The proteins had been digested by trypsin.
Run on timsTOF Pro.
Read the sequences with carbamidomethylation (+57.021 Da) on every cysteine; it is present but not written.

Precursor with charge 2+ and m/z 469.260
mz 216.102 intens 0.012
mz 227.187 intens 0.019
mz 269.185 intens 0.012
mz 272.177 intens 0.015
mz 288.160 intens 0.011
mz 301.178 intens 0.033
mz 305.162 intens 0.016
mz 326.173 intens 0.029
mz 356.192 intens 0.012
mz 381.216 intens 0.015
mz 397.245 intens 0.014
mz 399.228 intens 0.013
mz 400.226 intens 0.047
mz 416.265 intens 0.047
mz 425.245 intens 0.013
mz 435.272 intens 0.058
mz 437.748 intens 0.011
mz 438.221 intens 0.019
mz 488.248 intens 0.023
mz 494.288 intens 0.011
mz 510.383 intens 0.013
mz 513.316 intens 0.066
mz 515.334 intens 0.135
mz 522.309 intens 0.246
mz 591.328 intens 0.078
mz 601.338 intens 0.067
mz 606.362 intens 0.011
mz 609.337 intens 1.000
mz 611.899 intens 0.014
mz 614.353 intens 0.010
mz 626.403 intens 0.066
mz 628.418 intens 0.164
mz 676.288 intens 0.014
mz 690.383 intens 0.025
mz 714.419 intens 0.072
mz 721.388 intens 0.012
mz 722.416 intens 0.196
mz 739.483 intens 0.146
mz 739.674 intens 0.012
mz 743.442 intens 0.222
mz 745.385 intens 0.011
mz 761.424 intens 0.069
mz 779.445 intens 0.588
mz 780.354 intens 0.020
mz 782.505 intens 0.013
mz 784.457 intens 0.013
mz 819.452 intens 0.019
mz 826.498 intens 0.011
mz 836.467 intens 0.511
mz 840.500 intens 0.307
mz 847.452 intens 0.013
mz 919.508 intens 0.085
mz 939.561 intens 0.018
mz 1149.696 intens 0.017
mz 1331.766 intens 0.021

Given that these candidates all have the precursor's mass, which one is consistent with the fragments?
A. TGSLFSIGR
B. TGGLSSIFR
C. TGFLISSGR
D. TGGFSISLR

B (TGGLSSIFR). Series b and y, matched ions: 2 for A, 7 for B, 2 for C and 4 for D.

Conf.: 99%
Assigned peaks: 435.272: y3+, 522.309: y4+, 609.337: y5+, 722.416: y6+, 779.445: y7+, 836.467: y8+, 216.102: b3+, 305.162: y2-NH3+, 591.328: y5-H2O+, 761.424: y7-H2O+, 381.216: y7-H2O++, 819.452: y8-NH3+, 745.385: b8-H2O+